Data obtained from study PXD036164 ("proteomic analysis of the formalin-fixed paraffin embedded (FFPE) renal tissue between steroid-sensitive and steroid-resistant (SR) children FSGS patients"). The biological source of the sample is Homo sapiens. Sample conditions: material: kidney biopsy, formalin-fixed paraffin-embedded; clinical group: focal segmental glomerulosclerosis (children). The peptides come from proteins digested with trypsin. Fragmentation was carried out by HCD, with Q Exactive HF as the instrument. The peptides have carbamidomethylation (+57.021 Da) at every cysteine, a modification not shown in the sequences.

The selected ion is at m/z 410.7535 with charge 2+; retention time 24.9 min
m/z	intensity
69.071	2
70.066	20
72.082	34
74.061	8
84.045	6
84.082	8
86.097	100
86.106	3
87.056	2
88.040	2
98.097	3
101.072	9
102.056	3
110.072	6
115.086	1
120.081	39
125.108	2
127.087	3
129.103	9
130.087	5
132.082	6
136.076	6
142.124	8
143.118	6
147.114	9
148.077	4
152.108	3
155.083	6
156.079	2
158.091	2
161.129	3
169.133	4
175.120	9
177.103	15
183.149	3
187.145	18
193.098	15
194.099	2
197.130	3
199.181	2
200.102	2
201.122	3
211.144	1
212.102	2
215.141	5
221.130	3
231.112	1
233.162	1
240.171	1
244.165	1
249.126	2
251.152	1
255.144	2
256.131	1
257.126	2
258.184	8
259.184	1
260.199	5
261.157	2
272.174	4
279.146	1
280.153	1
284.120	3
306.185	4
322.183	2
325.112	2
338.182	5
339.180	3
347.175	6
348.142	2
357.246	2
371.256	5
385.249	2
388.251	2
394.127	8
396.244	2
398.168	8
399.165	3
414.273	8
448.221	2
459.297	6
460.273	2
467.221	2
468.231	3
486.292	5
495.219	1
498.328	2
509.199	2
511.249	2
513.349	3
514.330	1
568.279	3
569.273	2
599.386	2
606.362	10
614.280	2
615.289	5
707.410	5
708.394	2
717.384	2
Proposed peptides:
- LTFAQLK | confident
Modifications: none
Formula: C39H65N9O10
Share of listed intensity explained: 45%
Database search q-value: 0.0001
From protein: Medium-chain acyl-CoA ligase ACSF2, mitochondrial (ACSF2, Q96CM8)
Taxon: Homo sapiens
Neutral mass: 819.492 Da
What each peak is:
m/z 74.061: imm T
m/z 84.045: imm Q-NH3
m/z 84.082: imm K-NH3
m/z 86.097: imm L/I
m/z 101.072: imm Q
m/z 120.081: imm F
m/z 129.103: y1-H2O
m/z 130.087: y1-NH3
m/z 147.114: y1
m/z 187.145: a2
m/z 197.130: b2-H2O
m/z 215.141: b2
m/z 260.199: y2
m/z 347.175: int. FAQ
m/z 388.251: y3
m/z 448.221: int. TFAQ
m/z 459.297: y4
m/z 606.362: y5
m/z 707.410: y6